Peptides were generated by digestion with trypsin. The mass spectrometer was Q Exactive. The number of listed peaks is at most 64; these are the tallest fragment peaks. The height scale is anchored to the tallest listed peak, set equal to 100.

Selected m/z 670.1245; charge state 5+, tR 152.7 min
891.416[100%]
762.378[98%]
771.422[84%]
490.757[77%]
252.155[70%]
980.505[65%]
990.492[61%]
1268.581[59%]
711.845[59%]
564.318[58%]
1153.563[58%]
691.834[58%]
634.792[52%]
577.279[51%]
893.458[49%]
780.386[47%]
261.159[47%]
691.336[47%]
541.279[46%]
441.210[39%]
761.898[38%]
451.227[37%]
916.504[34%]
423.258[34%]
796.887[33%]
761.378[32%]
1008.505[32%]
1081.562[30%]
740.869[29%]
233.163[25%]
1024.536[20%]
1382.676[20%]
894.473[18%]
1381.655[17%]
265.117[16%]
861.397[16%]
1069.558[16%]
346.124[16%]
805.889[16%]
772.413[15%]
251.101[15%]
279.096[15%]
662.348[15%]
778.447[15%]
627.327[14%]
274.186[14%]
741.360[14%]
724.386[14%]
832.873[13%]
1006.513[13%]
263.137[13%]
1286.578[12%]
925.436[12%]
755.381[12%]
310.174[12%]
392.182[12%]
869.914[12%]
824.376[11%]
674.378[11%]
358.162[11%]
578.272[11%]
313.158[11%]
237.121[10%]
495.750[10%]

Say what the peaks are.
| m/z | ion |
|---|---|
| 891.416 | y(7) |
| 762.378 | y(6) |
| 980.505 | a(9) |
| 990.492 | y(8) |
| 1268.581 | y(10) |
| 711.845 | b(13) 2+ |
| 564.318 | b(5) |
| 1153.563 | y(9) |
| 691.834 | y(11) 2+ 13C |
| 634.792 | y(10) 2+ |
| 577.279 | y(9) 2+ |
| 893.458 | b(8) |
| 780.386 | b(7) |
| 691.336 | y(11) 2+ |
| 451.227 | b(4) |
| 423.258 | y(3) |
| 796.887 | y(13)-NH3 2+ |
| 761.378 | b(14) 2+ |
| 1008.505 | b(9) |
| 740.869 | y(12) 2+ |
| 1381.655 | y(11) |
| 861.397 | y(14)-NH3 2+ |
| 346.124 | internal-SEE |
| 251.101 | internal-DY-CO |
| 279.096 | internal-DY |
| 263.137 | internal-YV |
| 925.436 | b(17)-NH3 2+ |
| 310.174 | y(2) |
| 392.182 | internal-IDY |
| 869.914 | y(14) 2+ |
| 358.162 | internal-EID |
| 495.750 | y(8) 2+ |

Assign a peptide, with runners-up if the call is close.
ALEHLSEIDKDGNVSEEVIDYVESHDLYK
Estimated probability: 0.99

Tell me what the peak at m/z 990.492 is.
The peak at m/z 990.492 is the ion y(8), which here means the last 8 residues (VESHDLYK), charge 1+.